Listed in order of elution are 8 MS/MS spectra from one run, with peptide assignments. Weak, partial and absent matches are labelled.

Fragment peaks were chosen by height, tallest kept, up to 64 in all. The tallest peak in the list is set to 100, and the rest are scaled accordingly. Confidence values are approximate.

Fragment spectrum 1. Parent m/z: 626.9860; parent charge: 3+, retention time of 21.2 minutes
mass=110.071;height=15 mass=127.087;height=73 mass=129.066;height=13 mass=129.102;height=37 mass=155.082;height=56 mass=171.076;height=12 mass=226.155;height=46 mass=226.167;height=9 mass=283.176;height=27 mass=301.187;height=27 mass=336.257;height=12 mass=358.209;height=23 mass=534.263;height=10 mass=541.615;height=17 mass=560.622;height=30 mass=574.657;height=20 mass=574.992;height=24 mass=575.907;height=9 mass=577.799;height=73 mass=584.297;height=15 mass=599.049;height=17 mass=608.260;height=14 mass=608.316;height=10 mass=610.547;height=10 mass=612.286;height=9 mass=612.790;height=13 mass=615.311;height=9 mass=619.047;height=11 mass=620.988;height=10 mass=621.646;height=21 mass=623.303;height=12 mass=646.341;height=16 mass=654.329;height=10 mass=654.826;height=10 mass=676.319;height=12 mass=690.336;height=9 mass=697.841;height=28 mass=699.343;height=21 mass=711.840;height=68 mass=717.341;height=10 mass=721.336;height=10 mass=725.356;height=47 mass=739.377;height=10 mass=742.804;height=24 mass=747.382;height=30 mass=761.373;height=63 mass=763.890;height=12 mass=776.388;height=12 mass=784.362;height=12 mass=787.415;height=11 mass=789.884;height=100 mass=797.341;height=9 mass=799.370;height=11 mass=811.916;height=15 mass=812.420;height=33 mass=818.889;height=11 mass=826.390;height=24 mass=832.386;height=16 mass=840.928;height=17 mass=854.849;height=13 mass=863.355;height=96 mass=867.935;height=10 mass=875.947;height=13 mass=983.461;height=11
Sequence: GAAGEPGPHGPPGVPGSVGPKG
Chance of being right: 85%
Close rivals: none in contention
Explained intensity: 28%
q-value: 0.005
Protein's organism: Homo sapiens
Fragment matches:
immonium H: 110.07
b2: 129.07
y3-H2O: 283.18
y3: 301.19
y4: 358.21
y19(3+): 560.62
y7-NH3: 584.30
prec-H2O(3+): 620.99
b17(2+): 711.84
b18(2+): 761.37
b19(2+): 789.88
y18(2+): 811.92
y20(2+): 875.95

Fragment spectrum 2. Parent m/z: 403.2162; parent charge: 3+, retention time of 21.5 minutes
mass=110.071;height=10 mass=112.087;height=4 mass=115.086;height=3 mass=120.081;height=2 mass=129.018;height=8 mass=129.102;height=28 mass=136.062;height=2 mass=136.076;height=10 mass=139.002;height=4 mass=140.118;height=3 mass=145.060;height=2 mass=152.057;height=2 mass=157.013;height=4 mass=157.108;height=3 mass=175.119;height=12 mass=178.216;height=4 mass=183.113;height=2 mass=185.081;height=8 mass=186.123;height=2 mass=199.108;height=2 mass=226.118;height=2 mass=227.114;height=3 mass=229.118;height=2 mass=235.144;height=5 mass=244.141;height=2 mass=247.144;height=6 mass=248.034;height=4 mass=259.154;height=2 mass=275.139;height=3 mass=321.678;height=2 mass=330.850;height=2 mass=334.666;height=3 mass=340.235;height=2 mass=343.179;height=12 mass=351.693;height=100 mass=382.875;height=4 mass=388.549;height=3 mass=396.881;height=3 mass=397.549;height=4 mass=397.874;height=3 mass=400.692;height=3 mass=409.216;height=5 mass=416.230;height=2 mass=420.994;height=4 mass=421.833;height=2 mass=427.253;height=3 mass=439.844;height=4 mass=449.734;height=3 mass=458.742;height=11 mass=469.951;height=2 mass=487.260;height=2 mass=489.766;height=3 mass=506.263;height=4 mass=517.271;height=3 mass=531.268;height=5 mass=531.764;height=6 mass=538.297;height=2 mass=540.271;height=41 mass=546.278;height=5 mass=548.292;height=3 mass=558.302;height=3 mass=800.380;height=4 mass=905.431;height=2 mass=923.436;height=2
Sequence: KYVDHRFSR
Chance of being right: 95%
Close rivals: none in contention
Explained intensity: 60%
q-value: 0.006
Protein's organism: Homo sapiens
Fragment matches:
immonium H: 110.07
immonium R-NH3: 112.09
immonium F: 120.08
immonium Y: 136.08
y1-H2O: 157.11
y1: 175.12
y2-H2O: 244.14
b2-NH3: 275.14
y5-NH3(2+): 343.18
y5(2+): 351.69
y6-NH3(2+): 400.69
y3: 409.22
y7-H2O(2+): 449.73
y7(2+): 458.74
b4: 506.26
b8(2+): 517.27
y8-H2O(2+): 531.27
y8-NH3(2+): 531.76
y8(2+): 540.27
y4-NH3: 548.29
y6-NH3: 800.38

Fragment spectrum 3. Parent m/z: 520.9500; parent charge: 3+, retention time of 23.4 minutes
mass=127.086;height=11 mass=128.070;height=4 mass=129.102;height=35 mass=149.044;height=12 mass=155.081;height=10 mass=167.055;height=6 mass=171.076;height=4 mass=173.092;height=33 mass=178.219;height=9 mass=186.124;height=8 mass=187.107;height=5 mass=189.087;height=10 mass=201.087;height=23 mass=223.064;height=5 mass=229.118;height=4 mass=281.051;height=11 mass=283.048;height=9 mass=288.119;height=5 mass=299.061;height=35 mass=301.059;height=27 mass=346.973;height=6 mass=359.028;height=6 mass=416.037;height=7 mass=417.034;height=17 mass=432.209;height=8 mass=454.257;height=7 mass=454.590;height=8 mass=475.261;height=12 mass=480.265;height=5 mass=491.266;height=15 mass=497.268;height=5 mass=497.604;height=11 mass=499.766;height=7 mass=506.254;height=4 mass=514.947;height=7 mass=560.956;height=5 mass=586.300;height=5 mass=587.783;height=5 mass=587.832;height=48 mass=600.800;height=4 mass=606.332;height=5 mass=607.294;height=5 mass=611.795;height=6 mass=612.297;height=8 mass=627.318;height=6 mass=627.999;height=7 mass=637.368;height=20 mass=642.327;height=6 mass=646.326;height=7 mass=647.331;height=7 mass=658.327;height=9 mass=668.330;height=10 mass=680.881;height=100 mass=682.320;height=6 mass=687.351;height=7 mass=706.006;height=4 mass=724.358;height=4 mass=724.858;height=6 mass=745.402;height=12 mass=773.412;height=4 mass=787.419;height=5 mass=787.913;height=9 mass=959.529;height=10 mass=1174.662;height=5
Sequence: AESVSKGGEKLGRTAA
Chance of being right: 90%
Close rivals: none in contention
Explained intensity: 41%
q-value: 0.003
Protein's organism: Homo sapiens
Fragment matches:
a2: 173.09
b2: 201.09
b3: 288.12
y14(3+): 454.26
y14(3+) iso1: 454.59
y5: 475.26
y10(2+): 480.27
y15(3+): 497.27
prec-H2O(3+): 514.95
y12(2+): 587.83
y13(2+): 637.37
y14(2+): 680.88
y15(2+): 745.40
y10: 959.53
y12: 1174.66

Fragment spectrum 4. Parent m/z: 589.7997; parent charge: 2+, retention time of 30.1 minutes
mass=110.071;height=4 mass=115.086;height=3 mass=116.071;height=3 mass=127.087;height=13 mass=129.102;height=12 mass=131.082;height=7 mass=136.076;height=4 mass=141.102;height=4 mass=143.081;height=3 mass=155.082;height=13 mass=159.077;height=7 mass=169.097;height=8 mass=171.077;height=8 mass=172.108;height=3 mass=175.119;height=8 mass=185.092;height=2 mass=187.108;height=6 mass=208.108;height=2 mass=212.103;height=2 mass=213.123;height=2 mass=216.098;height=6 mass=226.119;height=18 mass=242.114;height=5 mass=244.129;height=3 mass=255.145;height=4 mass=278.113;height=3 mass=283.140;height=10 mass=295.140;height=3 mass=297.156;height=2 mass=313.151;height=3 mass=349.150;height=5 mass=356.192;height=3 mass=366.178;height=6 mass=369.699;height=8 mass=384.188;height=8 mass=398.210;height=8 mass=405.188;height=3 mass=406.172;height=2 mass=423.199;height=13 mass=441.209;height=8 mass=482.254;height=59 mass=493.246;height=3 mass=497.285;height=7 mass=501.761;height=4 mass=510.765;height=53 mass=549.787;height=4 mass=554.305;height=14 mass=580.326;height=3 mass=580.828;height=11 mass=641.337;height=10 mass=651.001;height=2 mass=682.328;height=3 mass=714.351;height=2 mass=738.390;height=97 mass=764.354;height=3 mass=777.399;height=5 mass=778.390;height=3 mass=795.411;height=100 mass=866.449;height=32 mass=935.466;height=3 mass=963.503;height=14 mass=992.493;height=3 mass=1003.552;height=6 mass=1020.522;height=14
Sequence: unidentified

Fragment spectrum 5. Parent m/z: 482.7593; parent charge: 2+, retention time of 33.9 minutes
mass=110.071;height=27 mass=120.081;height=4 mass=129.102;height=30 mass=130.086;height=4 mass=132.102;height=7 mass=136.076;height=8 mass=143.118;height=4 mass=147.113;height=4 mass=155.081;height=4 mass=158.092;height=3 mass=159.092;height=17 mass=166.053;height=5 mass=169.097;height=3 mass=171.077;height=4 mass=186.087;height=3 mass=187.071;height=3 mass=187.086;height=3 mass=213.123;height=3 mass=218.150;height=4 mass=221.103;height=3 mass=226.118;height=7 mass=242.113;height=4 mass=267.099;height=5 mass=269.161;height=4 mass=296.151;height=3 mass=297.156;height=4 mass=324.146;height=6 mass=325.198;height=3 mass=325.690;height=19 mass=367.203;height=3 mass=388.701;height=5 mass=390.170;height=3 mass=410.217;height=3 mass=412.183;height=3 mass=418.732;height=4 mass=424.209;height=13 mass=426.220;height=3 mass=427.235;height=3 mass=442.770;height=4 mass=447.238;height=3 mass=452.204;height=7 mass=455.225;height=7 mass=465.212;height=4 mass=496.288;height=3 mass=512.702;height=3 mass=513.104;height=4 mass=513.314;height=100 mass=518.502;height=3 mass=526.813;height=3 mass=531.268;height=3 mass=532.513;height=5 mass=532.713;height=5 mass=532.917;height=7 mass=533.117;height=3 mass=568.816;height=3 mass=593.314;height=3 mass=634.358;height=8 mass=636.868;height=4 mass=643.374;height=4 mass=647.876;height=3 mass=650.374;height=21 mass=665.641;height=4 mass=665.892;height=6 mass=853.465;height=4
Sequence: GAWHPARVA
Chance of being right: 90%
Close rivals: none in contention
Explained intensity: 51%
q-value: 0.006
Protein's organism: Homo sapiens
Fragment matches:
immonium H: 110.07
immonium W: 159.09
int(PA): 169.10
int(WH-CO): 296.15
int(WH): 324.15
int(PAR): 325.20
y6(2+): 325.69
b7(2+): 388.70
y7-NH3(2+): 410.22
y7(2+): 418.73
a4: 424.21
b4: 452.20
y5-NH3: 496.29
y5: 513.31
y6: 650.37

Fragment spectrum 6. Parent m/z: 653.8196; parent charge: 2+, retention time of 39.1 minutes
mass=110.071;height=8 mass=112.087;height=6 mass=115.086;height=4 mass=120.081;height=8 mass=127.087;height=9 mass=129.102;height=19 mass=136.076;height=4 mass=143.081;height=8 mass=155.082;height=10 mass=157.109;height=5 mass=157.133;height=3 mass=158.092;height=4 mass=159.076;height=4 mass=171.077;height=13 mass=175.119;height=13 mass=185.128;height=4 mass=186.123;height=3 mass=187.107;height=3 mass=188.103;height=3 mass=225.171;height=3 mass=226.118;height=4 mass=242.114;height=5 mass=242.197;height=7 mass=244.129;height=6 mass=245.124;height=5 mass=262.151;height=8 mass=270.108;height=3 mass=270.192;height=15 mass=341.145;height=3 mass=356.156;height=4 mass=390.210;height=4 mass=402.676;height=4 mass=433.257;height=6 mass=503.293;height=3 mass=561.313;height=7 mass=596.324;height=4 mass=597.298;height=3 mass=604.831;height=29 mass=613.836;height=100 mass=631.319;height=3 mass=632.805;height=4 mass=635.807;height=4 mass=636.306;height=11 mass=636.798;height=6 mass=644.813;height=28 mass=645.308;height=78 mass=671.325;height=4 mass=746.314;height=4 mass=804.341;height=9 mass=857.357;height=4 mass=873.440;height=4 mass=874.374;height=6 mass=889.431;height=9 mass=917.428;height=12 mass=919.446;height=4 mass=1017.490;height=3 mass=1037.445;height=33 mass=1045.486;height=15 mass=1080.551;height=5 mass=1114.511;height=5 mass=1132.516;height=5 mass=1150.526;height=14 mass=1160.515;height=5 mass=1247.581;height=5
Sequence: unknown

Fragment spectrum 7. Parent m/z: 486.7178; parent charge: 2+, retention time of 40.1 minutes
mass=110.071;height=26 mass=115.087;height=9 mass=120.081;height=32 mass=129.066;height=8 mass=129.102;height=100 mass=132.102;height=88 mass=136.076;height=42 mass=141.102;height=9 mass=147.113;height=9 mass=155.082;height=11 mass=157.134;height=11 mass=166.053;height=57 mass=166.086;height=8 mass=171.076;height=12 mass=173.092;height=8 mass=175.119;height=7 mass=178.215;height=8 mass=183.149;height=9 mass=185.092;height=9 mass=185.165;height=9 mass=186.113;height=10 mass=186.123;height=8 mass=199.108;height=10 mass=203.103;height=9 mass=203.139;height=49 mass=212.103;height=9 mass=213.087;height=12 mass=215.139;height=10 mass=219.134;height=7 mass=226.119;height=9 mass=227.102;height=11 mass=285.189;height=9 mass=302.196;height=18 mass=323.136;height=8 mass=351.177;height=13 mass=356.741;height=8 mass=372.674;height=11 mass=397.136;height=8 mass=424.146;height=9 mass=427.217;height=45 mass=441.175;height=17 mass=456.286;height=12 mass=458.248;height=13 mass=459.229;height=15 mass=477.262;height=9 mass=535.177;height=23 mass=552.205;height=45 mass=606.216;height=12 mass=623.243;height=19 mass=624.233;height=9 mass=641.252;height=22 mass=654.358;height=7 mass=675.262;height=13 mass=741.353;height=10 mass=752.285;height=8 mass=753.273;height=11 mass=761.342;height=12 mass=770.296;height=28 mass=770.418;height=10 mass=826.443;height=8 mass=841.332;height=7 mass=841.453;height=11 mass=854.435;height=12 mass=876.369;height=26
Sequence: EPNNDAEAL
Chance of being right: 80%
Close rivals: DPNQDAEAL [10%]
Fragment matches (best match):
y1: 132.10
a2: 199.11
y2: 203.14
b2: 227.10
b3-H2O: 323.14
int(PNND): 441.18
b5-H2O: 552.21
b6-H2O: 623.24
b6: 641.25
b7-H2O: 752.29
b7-NH3: 753.27
b7: 770.30
b8: 841.33

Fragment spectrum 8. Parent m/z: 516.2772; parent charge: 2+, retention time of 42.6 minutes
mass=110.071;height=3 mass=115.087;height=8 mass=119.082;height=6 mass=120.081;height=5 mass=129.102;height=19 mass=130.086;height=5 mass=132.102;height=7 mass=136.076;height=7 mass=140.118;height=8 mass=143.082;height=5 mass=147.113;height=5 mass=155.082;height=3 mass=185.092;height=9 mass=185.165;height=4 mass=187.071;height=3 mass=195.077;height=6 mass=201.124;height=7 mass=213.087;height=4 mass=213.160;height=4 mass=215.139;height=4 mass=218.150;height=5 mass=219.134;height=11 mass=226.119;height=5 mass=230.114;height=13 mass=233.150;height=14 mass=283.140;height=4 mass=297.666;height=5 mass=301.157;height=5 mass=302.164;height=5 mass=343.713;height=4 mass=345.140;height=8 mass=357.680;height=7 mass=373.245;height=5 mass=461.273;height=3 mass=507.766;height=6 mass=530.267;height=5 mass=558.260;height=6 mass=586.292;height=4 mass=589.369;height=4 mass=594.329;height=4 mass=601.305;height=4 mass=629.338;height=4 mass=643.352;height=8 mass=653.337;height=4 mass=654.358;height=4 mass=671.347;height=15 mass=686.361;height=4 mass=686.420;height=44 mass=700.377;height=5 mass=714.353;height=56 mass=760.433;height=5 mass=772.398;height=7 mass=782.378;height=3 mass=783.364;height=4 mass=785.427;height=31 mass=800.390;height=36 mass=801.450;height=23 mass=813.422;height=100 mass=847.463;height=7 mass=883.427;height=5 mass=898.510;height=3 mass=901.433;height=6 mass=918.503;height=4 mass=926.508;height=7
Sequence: [+42.0106]-AASSRAQVLS
Chance of being right: 98%
Close rivals: none in contention
Explained intensity: 41%
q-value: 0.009
Protein's organism: Homo sapiens
Fragment matches:
b2: 185.09
y2-H2O: 201.12
y2: 219.13
b7(2+): 357.68
prec-NH3(2+): 507.77
b6: 586.29
a7: 686.36
b7: 714.35
y7: 760.43
a8: 785.43
b8: 813.42
y8: 847.46
a9: 898.51
y9: 918.50
b9: 926.51
Probable co-eluting peptide: TQDPTVTRL, 2+, precursor 515.78. Ions: y1 132.10, b2 230.11, b3 345.14, y5 589.37, y6 686.42, y7 801.45

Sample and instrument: This sample is of Homo sapiens origin. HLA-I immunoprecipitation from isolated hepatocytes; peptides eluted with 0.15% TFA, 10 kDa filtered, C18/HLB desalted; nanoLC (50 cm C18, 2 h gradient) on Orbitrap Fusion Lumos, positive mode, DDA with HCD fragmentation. Sample conditions: extract: HLA-I bound peptides (immunoprecipitation). There was no protease digestion in this experiment. MS2 spectra: HCD, acquired on Orbitrap Fusion Lumos.